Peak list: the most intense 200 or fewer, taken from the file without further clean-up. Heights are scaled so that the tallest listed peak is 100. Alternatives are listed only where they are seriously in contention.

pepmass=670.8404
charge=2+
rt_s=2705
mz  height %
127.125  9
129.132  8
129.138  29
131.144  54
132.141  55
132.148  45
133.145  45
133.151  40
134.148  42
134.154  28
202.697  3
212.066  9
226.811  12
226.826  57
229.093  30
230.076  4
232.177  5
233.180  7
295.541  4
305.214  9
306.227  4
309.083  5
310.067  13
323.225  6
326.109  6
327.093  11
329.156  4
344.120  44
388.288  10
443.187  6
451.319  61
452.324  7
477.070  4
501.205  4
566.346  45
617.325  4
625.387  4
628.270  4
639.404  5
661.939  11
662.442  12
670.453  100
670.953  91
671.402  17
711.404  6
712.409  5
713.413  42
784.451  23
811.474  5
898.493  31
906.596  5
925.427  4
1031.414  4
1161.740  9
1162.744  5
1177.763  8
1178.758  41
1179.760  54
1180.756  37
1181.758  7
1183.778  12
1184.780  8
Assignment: NNDVNAFDK[+304.2071], probability 0.99
PTMs: a TMTpro tag on K9 | Calculated mass: 1339.6693 Da | Matched intensity: 54% | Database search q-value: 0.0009 | Measured neutral mass: 1339.666 Da | Order not fixed by the main ion series: none
What each peak is:
y(1) 451.319
y(2) 566.346
y(3) 713.413
y(4) 784.451
y(5) 898.493
b(2) 229.093
b(3) 344.120
b(4) 443.187
b(6) 628.270
b(2)-NH3 212.066
b(3)-H2O 326.109
b(3)-NH3 327.093
internal ND 230.076
intact tag 305.214
tag reporter 127.125
tag reporter 129.132
tag reporter 129.138
tag reporter 131.144
tag reporter 132.141
tag reporter 132.148
tag reporter 133.145
tag reporter 133.151
tag reporter 134.148
tag reporter 134.154
y(1) isotope 452.324

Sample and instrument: Proteolysis was carried out with trypsin. Note that the instrument was Orbitrap Fusion Lumos.